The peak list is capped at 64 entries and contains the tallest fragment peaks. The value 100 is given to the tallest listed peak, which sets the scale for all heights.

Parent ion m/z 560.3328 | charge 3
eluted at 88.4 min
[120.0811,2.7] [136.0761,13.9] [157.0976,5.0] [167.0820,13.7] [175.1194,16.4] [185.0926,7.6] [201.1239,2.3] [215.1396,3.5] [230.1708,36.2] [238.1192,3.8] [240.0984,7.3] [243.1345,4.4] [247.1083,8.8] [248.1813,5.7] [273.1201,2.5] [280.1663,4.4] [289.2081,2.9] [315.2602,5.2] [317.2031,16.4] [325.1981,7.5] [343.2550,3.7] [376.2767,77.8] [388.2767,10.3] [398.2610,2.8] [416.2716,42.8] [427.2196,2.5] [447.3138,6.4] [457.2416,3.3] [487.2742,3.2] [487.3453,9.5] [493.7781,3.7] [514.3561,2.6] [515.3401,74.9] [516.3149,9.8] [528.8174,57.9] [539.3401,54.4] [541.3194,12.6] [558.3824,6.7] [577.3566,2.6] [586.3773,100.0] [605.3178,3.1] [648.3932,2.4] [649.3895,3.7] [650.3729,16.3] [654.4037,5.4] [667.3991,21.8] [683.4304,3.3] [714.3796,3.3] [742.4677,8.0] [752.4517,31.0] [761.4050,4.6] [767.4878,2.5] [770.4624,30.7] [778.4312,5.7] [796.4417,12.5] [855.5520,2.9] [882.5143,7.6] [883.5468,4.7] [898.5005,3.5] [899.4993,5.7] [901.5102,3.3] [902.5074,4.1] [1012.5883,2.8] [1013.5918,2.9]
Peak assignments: y1 376.2767 | y2 539.3401 | y3 667.3991 | y4 796.4417 | b1 317.2031 | b2 416.2716 | b3 515.3401 | b4 586.3773 | b5 683.4304 | b6 770.4624 | b7 883.5468 | b8 1012.5883 | y3-H2O 649.3895 | y3-NH3 650.3729 | y4-H2O 778.4312 | b2-H2O 398.2610 | b6-H2O 752.4517 | a1 289.2081 | a2 388.2767 | a3 487.3453 | a4 558.3824 | a6 742.4677 | a7 855.5520 | internal PS-CO 157.0976 | internal PS-H2O 167.0820 | internal PS 185.0926 | internal SL 201.1239 | internal LE-CO 215.1396 | internal LE 243.1345 | internal PSLE 427.2196 | immonium Y 136.0761 | cleaved tag 230.1708 | b8 isotope 1013.5918
ID: [+229.1629]-SVVAPSLEQYK[+229.1629]
Confidence: 99%
Formula: C71[13C]8H129N15[15N]2O22
Calculated mass: 1677.9707 Da
Precursor mass error: +3.5 ppm
Bonds covered: 10 of 10
Observed mass: 1677.977 Da

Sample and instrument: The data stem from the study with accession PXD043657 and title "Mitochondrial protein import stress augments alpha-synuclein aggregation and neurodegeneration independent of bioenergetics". Sampled organism(s): Mus musculus. Cleaved with trypsin. Instrument = Orbitrap Fusion Lumos.